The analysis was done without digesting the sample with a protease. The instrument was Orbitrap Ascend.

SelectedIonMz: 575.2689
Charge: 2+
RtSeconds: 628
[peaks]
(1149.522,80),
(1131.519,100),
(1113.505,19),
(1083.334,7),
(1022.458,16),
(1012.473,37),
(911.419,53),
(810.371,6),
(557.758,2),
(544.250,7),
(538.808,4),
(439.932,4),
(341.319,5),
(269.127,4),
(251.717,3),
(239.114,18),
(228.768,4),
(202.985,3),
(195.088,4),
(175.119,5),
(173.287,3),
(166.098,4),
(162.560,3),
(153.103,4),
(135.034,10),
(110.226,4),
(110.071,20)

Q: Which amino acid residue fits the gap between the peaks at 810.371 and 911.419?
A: Gap: 101.048 | Match: threonine (T) | Residue mass: 101.048

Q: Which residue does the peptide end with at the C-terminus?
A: R = arginine.

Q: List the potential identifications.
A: HTTYQSQER 99%

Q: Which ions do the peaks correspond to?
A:
| m/z | ion |
|---|---|
| 110.071 | imm H |
| 175.119 | y1 |
| 239.114 | b2 |
| 810.371 | y6 |
| 911.419 | y7 |
| 1012.473 | y8 |
| 1149.522 | precursor |